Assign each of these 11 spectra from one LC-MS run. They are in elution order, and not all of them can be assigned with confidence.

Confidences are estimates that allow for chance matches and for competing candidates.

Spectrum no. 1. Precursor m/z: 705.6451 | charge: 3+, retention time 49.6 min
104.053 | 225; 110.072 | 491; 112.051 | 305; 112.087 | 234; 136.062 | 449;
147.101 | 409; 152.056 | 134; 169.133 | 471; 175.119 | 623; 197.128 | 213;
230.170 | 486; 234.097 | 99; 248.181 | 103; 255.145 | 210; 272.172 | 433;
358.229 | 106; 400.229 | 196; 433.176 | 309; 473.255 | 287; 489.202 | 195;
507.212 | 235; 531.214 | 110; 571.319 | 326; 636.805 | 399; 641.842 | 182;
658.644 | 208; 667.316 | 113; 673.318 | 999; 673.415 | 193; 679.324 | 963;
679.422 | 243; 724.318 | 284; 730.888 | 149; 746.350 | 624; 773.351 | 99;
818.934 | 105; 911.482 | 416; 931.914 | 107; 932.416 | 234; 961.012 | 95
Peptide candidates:
- (+229.16)-AGDSADMSPC(+57.02)RS(+79.97)PTTPR, probability 65%
- (+229.16)-AGDSADMS(+79.97)PC(+57.02)RSPTTPR, probability 20%
Localization is not certain.
Source protein: Ras-specific guanine nucleotide-releasing factor 2 (Rasgrf2, P70392)
Position in protein: 794-810
Organism: Mus musculus
Assigned peaks, taking the likeliest candidate:
104.053,imm. M
112.087,imm. R-NH3
175.119,y_1+
230.170,tag ion
255.145,y_2-NH3+
272.172,y_2+
358.229,b_2+
473.255,b_3+
571.319,y_5+
746.350,b_6+

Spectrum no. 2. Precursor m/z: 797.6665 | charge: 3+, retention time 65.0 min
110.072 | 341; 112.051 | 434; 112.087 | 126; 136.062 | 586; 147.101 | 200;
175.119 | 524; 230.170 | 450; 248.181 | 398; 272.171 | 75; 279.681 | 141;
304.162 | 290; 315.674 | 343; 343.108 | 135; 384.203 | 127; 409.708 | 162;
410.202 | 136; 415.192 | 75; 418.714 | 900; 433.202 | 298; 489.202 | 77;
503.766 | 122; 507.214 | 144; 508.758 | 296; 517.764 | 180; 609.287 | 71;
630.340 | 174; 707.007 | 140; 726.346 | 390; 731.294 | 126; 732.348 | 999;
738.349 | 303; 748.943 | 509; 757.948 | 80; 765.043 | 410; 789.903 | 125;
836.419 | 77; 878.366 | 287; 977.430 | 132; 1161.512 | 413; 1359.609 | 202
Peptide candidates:
- (+229.16)-ERDHS(+79.97)PTPSVFNS(+79.97)DEER, probability 99%
Error: -0.1 ppm
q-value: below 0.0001
Source protein: Pre-mRNA 3'-end-processing factor FIP1 (Fip1l1, Q9D824)
Position in protein: 475-491
Organism: Mus musculus
Assigned peaks:
110.072,imm. H
112.087,imm. R-NH3
175.119,y_1+
230.170,tag ion
304.162,y_2+
315.674,b_3++
384.203,b_4++
415.192,y_3-H2O+
418.714,b_5-H3PO4++
433.202,y_3+
517.764,b_7-H3PO4++
630.340,b_3+
731.294,y_6-H3PO4+
789.903,b_12-H3PO4++
836.419,b_5-H3PO4+
878.366,y_7-H3PO4+
977.430,y_8-H3PO4+
1161.512,y_10-H3PO4+
1359.609,y_12-H3PO4+

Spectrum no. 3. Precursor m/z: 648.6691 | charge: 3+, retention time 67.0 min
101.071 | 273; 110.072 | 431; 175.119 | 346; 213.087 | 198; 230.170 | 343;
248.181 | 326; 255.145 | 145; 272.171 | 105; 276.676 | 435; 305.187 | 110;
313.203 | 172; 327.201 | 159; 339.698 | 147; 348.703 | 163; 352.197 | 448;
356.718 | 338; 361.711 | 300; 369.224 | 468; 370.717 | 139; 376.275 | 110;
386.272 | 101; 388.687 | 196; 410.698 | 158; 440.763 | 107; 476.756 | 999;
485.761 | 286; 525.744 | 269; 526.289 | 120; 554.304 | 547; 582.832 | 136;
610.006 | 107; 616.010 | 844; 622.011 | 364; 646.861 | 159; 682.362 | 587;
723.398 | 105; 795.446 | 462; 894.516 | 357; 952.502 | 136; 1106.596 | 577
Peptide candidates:
- (+229.16)-RPS(+79.97)TSPDVLQGQPPR, probability 90%
Error: +1.3 ppm
Source protein: Ubiquitin-conjugating enzyme E2 J1 (Ube2j1, Q9JJZ4)
Position in protein: 264-278
Organism: Mus musculus
Assigned peaks:
101.071,imm. Q
175.119,y_1+
213.087,internal PD
230.170,tag ion
255.145,y_2-NH3+
272.171,y_2+
276.676,b_3-H3PO4++
327.201,b_4-H3PO4++
352.197,y_3-NH3+
369.224,y_3+
370.717,b_5-H3PO4++
386.272,b_1+
410.698,b_5-H2O++
476.756,b_7-H3PO4++
525.744,b_7++
526.289,b_8-H3PO4++
554.304,y_5+
582.832,b_9-H3PO4++
616.010,precursor-H3PO4+++
646.861,b_10-H3PO4++
682.362,y_6+
795.446,y_7+
894.516,y_8+
952.502,b_7-H3PO4+
1106.596,y_10+

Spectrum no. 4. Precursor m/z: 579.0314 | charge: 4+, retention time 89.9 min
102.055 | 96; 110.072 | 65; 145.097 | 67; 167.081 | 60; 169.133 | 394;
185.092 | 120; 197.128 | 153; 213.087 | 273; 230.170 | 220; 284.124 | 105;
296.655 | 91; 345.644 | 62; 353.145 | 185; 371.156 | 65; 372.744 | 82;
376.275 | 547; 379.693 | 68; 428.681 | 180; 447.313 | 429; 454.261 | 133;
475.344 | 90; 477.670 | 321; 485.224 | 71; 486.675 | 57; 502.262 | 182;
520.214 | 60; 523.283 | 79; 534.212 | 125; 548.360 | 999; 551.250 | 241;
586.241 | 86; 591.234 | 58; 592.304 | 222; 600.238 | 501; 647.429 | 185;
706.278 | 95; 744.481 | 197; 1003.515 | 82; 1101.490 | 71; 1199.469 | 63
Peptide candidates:
- (+229.16)-SHS(+79.97)S(+79.97)PSLNPDASPVTAK(+229.16), probability 90%
Error: +4.7 ppm
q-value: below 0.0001
Source protein: PH and SEC7 domain-containing protein 3 (Psd3, Q2PFD7)
Position in protein: 998-1014
Organism: Mus musculus
Assigned peaks:
110.072,imm. H
167.081,internal PS-H2O
169.133,internal PV-CO
185.092,internal PS
197.128,internal PV
213.087,internal PD
230.170,tag ion
284.124,internal PDA
345.644,b_4-H3PO4++
371.156,internal PDAS
372.744,y_5++
376.275,y_1+
447.313,y_2+
454.261,b_2+
477.670,b_6-H2O++
486.675,b_6++
523.283,b_3-H3PO4+
534.212,b_7-H2O++
548.360,y_3+
551.250,b_8-H3PO4++
591.234,b_8-H2O++
600.238,b_8++
647.429,y_4+
706.278,b_10++
744.481,y_5+
1101.490,b_8-H3PO4+
1199.469,b_8+

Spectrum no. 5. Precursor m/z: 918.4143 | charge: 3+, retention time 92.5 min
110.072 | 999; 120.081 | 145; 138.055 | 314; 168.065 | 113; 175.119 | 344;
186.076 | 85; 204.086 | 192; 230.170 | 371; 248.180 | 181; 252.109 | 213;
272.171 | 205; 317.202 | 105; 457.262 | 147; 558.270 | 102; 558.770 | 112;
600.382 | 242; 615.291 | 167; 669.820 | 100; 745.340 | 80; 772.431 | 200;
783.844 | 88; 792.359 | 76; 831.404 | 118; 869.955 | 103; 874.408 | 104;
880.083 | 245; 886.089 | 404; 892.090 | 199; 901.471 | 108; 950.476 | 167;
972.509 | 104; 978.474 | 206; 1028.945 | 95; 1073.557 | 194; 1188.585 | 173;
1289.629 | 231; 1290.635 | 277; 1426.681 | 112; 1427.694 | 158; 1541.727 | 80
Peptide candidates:
- (+229.16)-SAS(+79.97)TESGFHNHTDTAEGDVLAAAR, probability 80%
- (+229.16)-SAST(+79.97)ESGFHNHTDTAEGDVLAAAR, probability 5%
Localization is not certain.
Source protein: Amyloid-beta A4 precursor protein-binding family A member 1 (Apba1, B2RUJ5)
Position in protein: 82-105
Organism: Mus musculus
Assigned peaks, taking the likeliest candidate:
110.072,imm. H
120.081,imm. F
175.119,y_1+
230.170,tag ion
252.109,internal HN
317.202,b_1+
457.262,b_3-H3PO4+
558.270,b_9-H3PO4++
558.770,b_9-H3PO4++ M+1
600.382,y_6+
615.291,b_10-H3PO4++
772.431,y_8+
831.404,b_7-H3PO4+
901.471,y_9+
972.509,y_10+
978.474,b_8-H3PO4+
1073.557,y_11+
1188.585,y_12+
1289.629,y_13+
1290.635,y_13+ M+1
1426.681,y_14+
1427.694,y_14+ M+1

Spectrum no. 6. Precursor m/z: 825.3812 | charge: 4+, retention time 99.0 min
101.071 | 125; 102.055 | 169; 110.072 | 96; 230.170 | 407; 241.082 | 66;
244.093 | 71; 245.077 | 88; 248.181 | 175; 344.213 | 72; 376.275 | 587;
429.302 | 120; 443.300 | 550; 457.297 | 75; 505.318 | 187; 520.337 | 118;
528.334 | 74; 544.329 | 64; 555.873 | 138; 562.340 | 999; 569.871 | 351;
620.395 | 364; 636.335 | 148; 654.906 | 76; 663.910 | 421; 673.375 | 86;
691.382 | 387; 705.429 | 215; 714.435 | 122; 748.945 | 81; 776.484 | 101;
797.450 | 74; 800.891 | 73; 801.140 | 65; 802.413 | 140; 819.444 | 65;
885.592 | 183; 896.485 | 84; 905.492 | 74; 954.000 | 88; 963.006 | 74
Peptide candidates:
- (+229.16)-NLAK(+229.16)PGVTSTS(+79.97)DS(+79.97)EDEDDQEGEK(+229.16), probability 35%
- (+229.16)-NLAK(+229.16)PGVTS(+79.97)TSDS(+79.97)EDEDDQEGEK(+229.16), probability 25%
- (+229.16)-NLAK(+229.16)PGVTST(+79.97)SDS(+79.97)EDEDDQEGEK(+229.16), probability 20%
- (+229.16)-NLAK(+229.16)PGVTS(+79.97)TS(+79.97)DSEDEDDQEGEK(+229.16), probability 5%
Localization is not certain.
Source protein: PC4 and SFRS1-interacting protein (Psip1, Q99JF8)
Position in protein: 262-284
Organism: Mus musculus
Assigned peaks, taking the likeliest candidate:
101.071,imm. Q
102.055,imm. E
230.170,tag ion
244.093,internal DQ
245.077,internal ED
344.213,b_1+
376.275,y_1+
429.302,a_2+
443.300,b_4++
457.297,b_2+
505.318,y_2+
520.337,b_6++
528.334,b_3+
544.329,y_3-H2O+
562.340,y_3+
569.871,b_7++
620.395,b_8++
654.906,b_9-H2O++
663.910,b_9++
673.375,y_4-H2O+
691.382,y_4+
705.429,b_10-H2O++
714.435,b_10++
748.945,b_11-H3PO4++
802.413,y_5-NH3+
819.444,y_5+
885.592,b_4+

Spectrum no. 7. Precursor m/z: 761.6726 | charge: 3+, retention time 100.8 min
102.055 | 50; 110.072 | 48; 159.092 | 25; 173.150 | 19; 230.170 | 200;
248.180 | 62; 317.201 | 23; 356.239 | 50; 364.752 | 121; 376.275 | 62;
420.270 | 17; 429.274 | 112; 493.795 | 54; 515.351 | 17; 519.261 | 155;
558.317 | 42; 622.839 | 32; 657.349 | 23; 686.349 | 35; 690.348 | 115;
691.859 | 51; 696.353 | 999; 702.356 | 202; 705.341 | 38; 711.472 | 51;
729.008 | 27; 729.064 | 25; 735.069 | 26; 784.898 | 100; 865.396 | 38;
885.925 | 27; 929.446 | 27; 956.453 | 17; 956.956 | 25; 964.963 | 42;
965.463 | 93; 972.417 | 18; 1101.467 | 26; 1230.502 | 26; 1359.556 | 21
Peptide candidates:
- (+229.16)-SSDWS(+79.97)S(+79.97)EEEEPVRK(+229.16), probability 99%
Error: +2.1 ppm
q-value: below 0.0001
Source protein: Atlastin-1 (Atl1, Q8BH66)
Position in protein: 18-31
Organism: Mus musculus
Assigned peaks:
102.055,imm. E
159.092,imm. W
230.170,tag ion
317.201,b_1+
356.239,y_4-NH3++
364.752,y_4++
376.275,y_1+
420.270,y_5-H2O++
429.274,y_5++
493.795,y_6++
515.351,y_2-NH3+
519.261,b_3+
558.317,y_7++
622.839,y_8++
657.349,y_9-H3PO4++
705.341,b_4+
711.472,y_4-NH3+
729.008,precursor-H3PO4+++

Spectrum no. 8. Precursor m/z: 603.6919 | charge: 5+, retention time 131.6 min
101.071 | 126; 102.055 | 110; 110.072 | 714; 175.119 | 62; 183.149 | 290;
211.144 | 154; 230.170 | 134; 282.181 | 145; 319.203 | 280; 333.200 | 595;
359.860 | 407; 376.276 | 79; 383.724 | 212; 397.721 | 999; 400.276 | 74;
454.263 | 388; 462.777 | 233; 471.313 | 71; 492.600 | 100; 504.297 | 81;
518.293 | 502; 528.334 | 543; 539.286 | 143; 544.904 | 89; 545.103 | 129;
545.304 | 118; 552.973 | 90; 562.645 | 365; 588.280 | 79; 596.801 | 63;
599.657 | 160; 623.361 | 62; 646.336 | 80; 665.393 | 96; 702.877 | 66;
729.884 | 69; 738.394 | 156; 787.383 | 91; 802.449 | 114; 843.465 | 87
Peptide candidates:
- (+229.16)-IMTGS(+79.97)FEFPEEEWSQISEMAK(+229.16), probability 25%
- (+229.16)-IMT(+79.97)GSFEFPEEEWSQISEMAK(+229.16), probability 15%
- (+229.16)-NEENFSC(+57.02)PLC(+57.02)SYTFAYRTQLER, probability 5%
Assigned peaks, taking the likeliest candidate:
101.071,imm. Q
102.055,imm. E
230.170,tag ion
376.276,y_1+
397.721,y_5++
454.263,y_6++
518.293,y_7++
646.336,y_9-NH3++

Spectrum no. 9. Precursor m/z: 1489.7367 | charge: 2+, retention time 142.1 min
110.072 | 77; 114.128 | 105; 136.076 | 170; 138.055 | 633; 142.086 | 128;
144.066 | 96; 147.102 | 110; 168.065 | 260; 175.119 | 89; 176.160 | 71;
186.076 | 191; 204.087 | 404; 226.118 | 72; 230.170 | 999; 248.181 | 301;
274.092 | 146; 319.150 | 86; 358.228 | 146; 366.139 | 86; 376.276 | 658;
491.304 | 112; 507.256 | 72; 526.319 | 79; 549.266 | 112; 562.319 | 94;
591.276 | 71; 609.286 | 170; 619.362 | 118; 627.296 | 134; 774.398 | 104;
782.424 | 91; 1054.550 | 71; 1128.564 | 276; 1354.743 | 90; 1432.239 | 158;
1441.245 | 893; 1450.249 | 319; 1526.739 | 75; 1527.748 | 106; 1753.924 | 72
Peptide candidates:
- (+229.16)-QGFPDRES(+79.97)PVSDLTSTGLYQDK(+229.16), probability 80%
- (+229.16)-QGFPDRESPVS(+79.97)DLTSTGLYQDK(+229.16), probability 10%
Localization is not certain.
Source protein: Microtubule-associated protein 1B (Map1b, P14873)
Position in protein: 1431-1452
Organism: Mus musculus
Assigned peaks, taking the likeliest candidate:
136.076,imm. Y
230.170,tag ion
358.228,b_1+
376.276,y_1+
491.304,y_2+
562.319,b_3+
619.362,y_3+
774.398,b_5+
782.424,y_4+
1128.564,b_8-H3PO4+
1354.743,y_10+
1526.739,b_12-H3PO4+
1527.748,b_12-H3PO4+ M+1

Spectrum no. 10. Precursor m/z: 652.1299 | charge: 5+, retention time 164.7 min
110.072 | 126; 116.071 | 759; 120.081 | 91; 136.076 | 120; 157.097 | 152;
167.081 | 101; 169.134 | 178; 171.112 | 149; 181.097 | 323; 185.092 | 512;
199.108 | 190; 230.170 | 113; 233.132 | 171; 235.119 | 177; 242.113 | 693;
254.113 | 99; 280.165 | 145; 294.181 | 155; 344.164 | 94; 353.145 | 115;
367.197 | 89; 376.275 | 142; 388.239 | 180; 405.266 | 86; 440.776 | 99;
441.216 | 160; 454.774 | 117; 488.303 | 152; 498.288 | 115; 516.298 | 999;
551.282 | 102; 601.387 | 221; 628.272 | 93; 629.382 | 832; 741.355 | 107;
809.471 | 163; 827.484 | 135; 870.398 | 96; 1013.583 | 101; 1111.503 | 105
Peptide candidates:
- (+229.16)-GTQLPTVSPSPPVM(+15.99)IPTVPHTEYIEGS(+79.97)P, probability 60%
- (+229.16)-GTQLPTVSPS(+79.97)PPVM(+15.99)IPTVPHTEYIEGSP, probability 20%
Localization is not certain.
Source protein: Microtubule-associated protein 6 (Map6, Q7TSJ2)
Position in protein: 879-906
Organism: Mus musculus
Assigned peaks, taking the likeliest candidate:
110.072,imm. H
116.071,y_1+
136.076,imm. Y
171.112,internal PT-CO
181.097,internal PT-H2O
185.092,y_2-H3PO4+
199.108,internal PT
230.170,tag ion
235.119,internal PH
242.113,y_3-H3PO4+
294.181,internal PPV
344.164,internal PVM(+15.99)
388.239,b_2+
441.216,internal PPVM(+15.99)
488.303,a_3+
498.288,b_3-H2O+
516.298,b_3+
601.387,a_4+
628.272,internal PHTEY
629.382,b_4+
741.355,internal PHTEYI
809.471,b_6-H2O+
827.484,b_6+
1013.583,b_8+
1111.503,y_10-H3PO4+

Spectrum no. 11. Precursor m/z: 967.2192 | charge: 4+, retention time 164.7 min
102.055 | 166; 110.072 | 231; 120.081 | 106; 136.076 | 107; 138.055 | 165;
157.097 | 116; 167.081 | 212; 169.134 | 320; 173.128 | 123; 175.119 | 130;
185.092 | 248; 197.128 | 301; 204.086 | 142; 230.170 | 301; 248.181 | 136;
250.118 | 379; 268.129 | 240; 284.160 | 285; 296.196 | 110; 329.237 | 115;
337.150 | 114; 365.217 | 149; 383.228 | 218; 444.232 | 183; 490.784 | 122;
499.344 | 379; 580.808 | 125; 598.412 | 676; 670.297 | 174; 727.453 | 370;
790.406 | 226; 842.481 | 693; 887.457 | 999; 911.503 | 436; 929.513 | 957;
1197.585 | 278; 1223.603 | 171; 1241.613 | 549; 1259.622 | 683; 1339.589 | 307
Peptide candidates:
- (+229.16)-VGLVEDSPSTAGDGDDSPVVSLTVPSTS(+79.97)PPSSSGLSR, probability 60%
- (+229.16)-VGLVEDSPSTAGDGDDSPVVSLTVPS(+79.97)TSPPSSSGLSR, probability 15%
- (+229.16)-VGLVEDSPSTAGDGDDSPVVSLTVPST(+79.97)SPPSSSGLSR, probability 10%
Localization is not certain.
Source protein: Phosphofurin acidic cluster sorting protein 1 (Pacs1, Q8K212)
Position in protein: 752-788
Organism: Mus musculus
Assigned peaks, taking the likeliest candidate:
102.055,imm. E
157.097,internal SP-CO
167.081,internal SP-H2O
169.134,internal PV-CO
175.119,y_1+
185.092,internal SP
197.128,internal PV
230.170,tag ion
284.160,internal SPV
296.196,internal PVV
329.237,b_1+
383.228,internal SPVV
444.232,y_9++
499.344,b_3+
598.412,b_4+
670.297,y_13++
727.453,b_5+
790.406,y_8+
842.481,b_6+
887.457,y_9+
911.503,b_7-H2O+
929.513,b_7+
1241.613,y_13-H3PO4+
1339.589,y_13+

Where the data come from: The sample analysed here came from Mus musculus. The sample: method: TMT labelled, phosphopeptide enrichment, LC-MS/MS. Peptides were produced with trypsin as the protease. Fragmentation mode: HCD.